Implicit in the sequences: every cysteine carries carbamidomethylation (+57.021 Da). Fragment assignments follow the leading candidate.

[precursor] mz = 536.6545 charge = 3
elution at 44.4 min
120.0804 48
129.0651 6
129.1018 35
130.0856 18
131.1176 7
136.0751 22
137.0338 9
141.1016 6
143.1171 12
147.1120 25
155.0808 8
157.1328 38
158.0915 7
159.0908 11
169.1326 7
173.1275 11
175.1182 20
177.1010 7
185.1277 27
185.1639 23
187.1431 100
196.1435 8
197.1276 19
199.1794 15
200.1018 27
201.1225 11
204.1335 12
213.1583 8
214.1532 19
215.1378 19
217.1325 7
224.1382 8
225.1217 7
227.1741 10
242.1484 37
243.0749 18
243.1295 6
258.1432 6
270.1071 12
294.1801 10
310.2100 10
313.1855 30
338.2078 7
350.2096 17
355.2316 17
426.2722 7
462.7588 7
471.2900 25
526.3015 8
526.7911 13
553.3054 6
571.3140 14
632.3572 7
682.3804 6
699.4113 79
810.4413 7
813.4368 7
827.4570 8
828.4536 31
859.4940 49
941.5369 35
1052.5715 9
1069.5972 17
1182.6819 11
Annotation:
147.1120: y1 +K
699.4113: y6
350.2096: y6 2+
828.4536: y7 +E
941.5369: y8 +L
1069.5972: y9 +Q
1182.6819: y10 +L
185.1277: b2 +LA
313.1855: b3 +Q
426.2722: b4 +L
129.1018: y1-H2O
130.0856: y1-NH3
258.1432: y2-H2O
682.3804: y6-NH3
810.4413: y7-H2O
462.7588: y8-NH3 2+
1052.5715: y9-NH3
526.3015: y9-H2O 2+
526.7911: y9-NH3 2+
157.1328: a2
355.2316: int. QLL
553.3054: int. PARVE
ID: LAQLLQLEPARVEK (99%)
Modifications: none
Chemical formula: C72H126N20O21
Share of listed intensity explained: 40%
Backbone bonds with an ion: 8 of 13
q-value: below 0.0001
From protein: Regulatory proteasome non-atpase subunit 5 (RPN5, B7FQA9)
Order taken from the database: L1-A2, P9-E13

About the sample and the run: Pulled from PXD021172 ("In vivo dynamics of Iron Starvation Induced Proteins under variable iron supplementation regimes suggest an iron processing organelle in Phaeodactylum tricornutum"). Source organism: Phaeodactylum tricornutum. The sample: material: cells. The enzyme used for digestion was trypsin. Source instrument: Q Exactive Plus.